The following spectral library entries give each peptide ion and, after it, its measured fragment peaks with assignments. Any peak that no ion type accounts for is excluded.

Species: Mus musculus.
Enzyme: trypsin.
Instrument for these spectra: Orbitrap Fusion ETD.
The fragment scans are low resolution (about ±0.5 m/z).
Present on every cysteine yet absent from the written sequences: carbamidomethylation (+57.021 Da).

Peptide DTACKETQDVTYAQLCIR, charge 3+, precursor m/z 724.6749
448.2	7497 b(4) or y(3)
561.3	5253 y(4)
574.9	3823 b(10)^2+
689.4	10000 y(5)
690.5	3773 y(5) iso1
760.5	6187 y(6)
761.5	3687 y(6) iso1
806.4	6873 b(7) or b(14)^2+
923.4	4747 y(7)
1024.5	4265 y(8)
Assignment confidence: confident

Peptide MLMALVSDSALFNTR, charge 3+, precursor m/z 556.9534
390.2	2964 y(3)
496.8	962 y(9)-H2O^2+
501.3	4883 b(10)-H2O^2+
505.9	1711 y(9)^2+
537.2	10000 y(4)
538.2	3740 y(4) iso1
638.4	1721 y(12)-H2O^2+
640.5	1864 b(12)^2+
650.3	5366 y(5)
651.3	1821 y(5) iso1
659.4	3154 b(6)
703.9	3384 y(13)-H2O^2+
712.9	2081 y(13)^2+
721.4	1070 y(6)
1001.4	1857 b(10)-H2O
1019.4	2505 b(10)
1020.4	1157 b(10) iso1
1132.6	1351 b(11)
Assignment confidence: confident

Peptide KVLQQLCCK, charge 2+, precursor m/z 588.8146
467.1	984 y(3)
579.5	5132 parent-H2O^2+
580.2	10000 y(4)
708.2	785 y(5)
710.4	594 b(6)
819.3	687 y(6)-NH3
836.3	633 y(6)
870.5	442 b(7)
949.4	3008 y(7)
950.4	1331 y(7) iso1
1030.4	981 b(8)
1048.5	1687 y(8)
1049.5	628 y(8) iso1
Assignment confidence: confident

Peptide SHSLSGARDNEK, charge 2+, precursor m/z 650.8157
225.0	2903 b(2)
390.1	1437 y(3)
425.2	1152 b(4)
539.0	2343 y(10)^2+
641.5	10000 parent-H2O^2+
789.3	1066 y(7)
796.5	1612 b(8)
876.4	4403 y(8)
911.4	4318 b(9)
989.5	4336 y(9)
990.6	1265 y(9) iso1
1076.4	7880 y(10)
1077.5	6707 y(10) iso1
Assignment confidence: confident